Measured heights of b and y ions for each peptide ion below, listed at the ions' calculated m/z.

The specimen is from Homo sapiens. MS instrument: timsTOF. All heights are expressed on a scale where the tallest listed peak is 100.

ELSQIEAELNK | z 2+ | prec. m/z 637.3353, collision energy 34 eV
243.134(42) <b2+>;
261.156(30) <y2+>;
330.166(32) <b3+>;
374.240(29) <y3+>;
458.225(19) <b4+>;
503.282(49) <y4+>;
571.309(23) <b5+>;
574.320(50) <y5+>;
700.351(43) <b6+>;
703.362(100) <y6+>;
771.388(29) <b7+>;
816.446(33) <y7+>;
900.431(27) <b8+>;
944.505(15) <y8+>;
1013.515(29) <b9+>;
1031.537(29) <y9+>;
1144.621(23) <y10+>

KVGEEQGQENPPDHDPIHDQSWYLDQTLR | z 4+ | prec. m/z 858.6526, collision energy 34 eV
517.309(96) <y4+>;
632.336(43) <y5+>;
671.336(47) <b6+>;
728.357(59) <b7+>;
745.420(41) <y6+>;
773.350(54) <b14++>;
830.864(59) <b15++>;
856.416(100) <b8+>;
935.932(72) <b17++>;
985.458(49) <b9+>;
1181.595(9) <y9+>

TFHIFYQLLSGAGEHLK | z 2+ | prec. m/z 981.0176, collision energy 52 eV
386.182(100) <b3+>;
397.256(34) <y3+>;
499.266(21) <b4+>;
526.298(38) <y4+>;
583.320(24) <y5+>;
646.335(26) <b5+>;
654.357(29) <y6+>;
711.378(21) <y7+>;
798.410(22) <y8+>;
809.398(38) <b6+>;
911.495(11) <y9+>;
937.457(40) <b7+>;
1024.579(11) <y10+>;
1050.541(37) <b8+>;
1152.637(18) <y11+>;
1163.625(18) <b9+>;
1315.700(31) <y12+>;
1462.769(11) <y13+>;
1575.853(18) <y14+>

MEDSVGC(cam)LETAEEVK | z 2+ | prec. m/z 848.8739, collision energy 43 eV
375.224(34) <y3+>;
376.117(100) <b3+>;
463.149(97) <b4+>;
504.266(73) <y4+>;
562.218(57) <b5+>;
575.304(97) <y5+>;
619.239(22) <b6+>;
676.351(9) <y6+>;
779.270(68) <b7+>;
805.394(72) <y7+>;
918.478(60) <y8+>;
1078.509(63) <y9+>;
1135.530(42) <y10+>;
1436.657(85) <y13+>;
1550.635(50) <b14+>

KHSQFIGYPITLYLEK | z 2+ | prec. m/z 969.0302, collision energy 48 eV
266.161(28) <b2+>;
276.155(36) <y2+>;
353.193(30) <b3+>;
389.239(33) <y3+>;
481.252(37) <b4+>;
552.303(54) <y4+>;
628.320(78) <b5+>;
665.387(45) <y5+>;
741.404(45) <b6+>;
766.435(36) <y6+>;
798.426(49) <b7+>;
879.519(40) <y7+>;
961.489(25) <b8+>;
976.571(100) <y8+>;
1058.542(26) <b9+>;
1139.635(20) <y9+>;
1171.626(27) <b10+>;
1196.656(21) <y10+>;
1272.674(19) <b11+>;
1309.740(10) <y11+>;
1548.821(27) <b13+>;
1661.905(22) <b14+>;
1671.899(15) <y14+>

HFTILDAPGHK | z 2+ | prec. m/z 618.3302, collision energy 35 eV
284.172(23) <y2+>;
285.135(52) <b2+>;
341.193(9) <y3+>;
386.182(24) <b3+>;
438.246(33) <y4+>;
499.266(10) <b4+>;
509.283(79) <y5+>;
612.350(36) <b5+>;
624.310(38) <y6+>;
727.377(32) <b6+>;
737.394(36) <y7+>;
798.414(4) <b7+>;
850.478(22) <y8+>;
895.467(10) <b8+>;
951.526(100) <y9+>;
952.489(33) <b9+>;
1089.548(25) <b10+>;
1098.594(36) <y10+>

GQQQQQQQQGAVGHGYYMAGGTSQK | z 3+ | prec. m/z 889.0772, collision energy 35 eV
442.204(62) <b4+>;
553.253(22) <y10++>;
698.322(64) <b6+>;
728.338(97) <y14++>;
779.372(83) <y8+>;
792.367(100) <y16++>;
856.396(85) <y17++>;
942.435(47) <y9+>;
984.455(76) <y19++>;
1044.969(93) <b19++>;
1048.484(64) <y20++>;
1112.514(80) <y21++>

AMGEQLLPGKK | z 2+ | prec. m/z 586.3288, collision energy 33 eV
275.208(39) <y2+>;
389.149(25) <b4+>;
429.282(100) <y4+>;
517.208(36) <b5+>;
542.366(28) <y5+>;
630.292(20) <b6+>;
655.450(50) <y6+>;
743.376(17) <b7+>;
783.509(25) <y7+>;
912.551(79) <y8+>;
969.573(17) <y9+>

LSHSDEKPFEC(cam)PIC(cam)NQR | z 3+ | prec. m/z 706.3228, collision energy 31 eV
338.182(24) <b3+>;
394.198(100) <y6++>;
417.220(38) <y3+>;
521.254(62) <b9++>;
540.241(46) <b5+>;
577.251(57) <y4+>;
585.775(66) <b10++>;
660.795(79) <y10++>;
665.790(8) <b11++>;
669.284(28) <b6+>;
690.335(45) <y5+>;
714.317(99) <b12++>;
770.859(54) <b13++>;
787.388(36) <y6+>;
846.877(67) <y13++>;
890.393(43) <y14++>;
947.419(67) <y7+>;
1002.439(29) <y16++>;
1076.461(25) <y8+>;
1223.530(13) <y9+>;
1320.582(41) <y10+>

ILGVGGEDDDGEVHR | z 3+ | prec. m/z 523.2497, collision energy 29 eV
312.178(21) <y2+>;
411.246(36) <y3+>;
540.289(38) <y4+>;
564.731(40) <y10++>;
593.242(95) <y11++>;
597.310(100) <y5+>;
626.351(25) <b7+>;
642.776(28) <y12++>;
671.287(70) <y13++>;
712.337(46) <y6+>;
727.829(32) <y14++>;
827.364(28) <y7+>;
942.391(40) <y8+>;
1071.434(5) <y9+>;
1185.477(18) <y11+>

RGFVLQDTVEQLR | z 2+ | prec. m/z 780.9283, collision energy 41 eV
416.262(76) <y3+>;
460.267(42) <b4+>;
745.420(53) <y6+>;
816.436(100) <b7+>;
860.447(61) <y7+>;
1016.552(53) <b9+>;
1101.590(28) <y9+>;
1145.595(8) <b10+>;
1273.654(48) <b11+>;
1347.727(36) <y11+>

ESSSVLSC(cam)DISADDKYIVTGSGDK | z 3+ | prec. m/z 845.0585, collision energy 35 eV
391.146(62) <b4+>;
463.215(66) <y5+>;
490.214(28) <b5+>;
564.262(37) <y6+>;
603.298(45) <b6+>;
663.331(58) <y7+>;
850.361(42) <b8+>;
922.423(49) <y17++>;
965.939(61) <y18++>;
985.457(58) <b18++>;
1022.481(100) <y19++>;
1072.015(42) <y20++>;
1115.531(25) <y21++>;
1159.047(60) <y22++>